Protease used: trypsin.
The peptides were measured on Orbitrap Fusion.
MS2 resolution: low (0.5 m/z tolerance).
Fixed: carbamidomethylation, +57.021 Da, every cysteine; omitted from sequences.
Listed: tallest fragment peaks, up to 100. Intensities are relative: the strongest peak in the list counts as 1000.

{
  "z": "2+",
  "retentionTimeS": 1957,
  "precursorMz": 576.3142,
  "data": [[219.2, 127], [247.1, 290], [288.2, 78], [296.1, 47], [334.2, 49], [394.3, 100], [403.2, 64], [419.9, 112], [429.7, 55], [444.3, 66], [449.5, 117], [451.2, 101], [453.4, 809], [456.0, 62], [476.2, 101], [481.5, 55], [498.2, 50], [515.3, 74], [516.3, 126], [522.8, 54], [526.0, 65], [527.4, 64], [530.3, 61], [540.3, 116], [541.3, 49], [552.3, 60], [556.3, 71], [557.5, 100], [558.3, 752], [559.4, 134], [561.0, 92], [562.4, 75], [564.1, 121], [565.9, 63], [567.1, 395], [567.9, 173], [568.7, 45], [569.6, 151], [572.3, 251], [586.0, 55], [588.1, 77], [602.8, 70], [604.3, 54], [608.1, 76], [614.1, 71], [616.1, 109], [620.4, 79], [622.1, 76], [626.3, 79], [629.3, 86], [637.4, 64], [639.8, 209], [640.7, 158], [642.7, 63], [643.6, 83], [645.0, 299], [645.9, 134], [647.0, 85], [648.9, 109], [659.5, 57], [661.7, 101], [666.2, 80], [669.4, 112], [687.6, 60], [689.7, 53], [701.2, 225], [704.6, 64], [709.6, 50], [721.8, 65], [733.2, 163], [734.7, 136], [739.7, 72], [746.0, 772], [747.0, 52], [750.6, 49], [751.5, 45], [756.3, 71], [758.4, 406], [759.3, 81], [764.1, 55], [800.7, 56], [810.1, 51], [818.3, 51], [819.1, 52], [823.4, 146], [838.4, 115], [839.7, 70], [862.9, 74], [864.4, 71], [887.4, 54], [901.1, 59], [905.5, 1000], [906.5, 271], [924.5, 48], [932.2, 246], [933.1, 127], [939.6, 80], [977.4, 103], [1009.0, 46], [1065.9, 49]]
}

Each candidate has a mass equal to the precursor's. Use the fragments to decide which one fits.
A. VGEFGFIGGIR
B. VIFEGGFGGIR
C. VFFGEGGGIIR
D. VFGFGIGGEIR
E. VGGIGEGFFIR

Chosen: C (VFFGEGGGIIR). Matched b and y fragment ions: 7 for A, 5 for B, 14 for C, 8 for D and 5 for E.

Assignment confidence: almost certain
Fragment assignments: a2 219.2, b2 247.1, y2 288.2, b3 394.3, b4 451.2, y9²⁺ 453.4, y5-NH3 498.2, y5 515.3, p-H2O²⁺ 567.1, y6 572.3, b6 637.4, y7 701.2, y8 758.4, y8 isotope 759.3, b9 864.4, y9-H2O 887.4, y9 905.5, y9 isotope 906.5, b10 977.4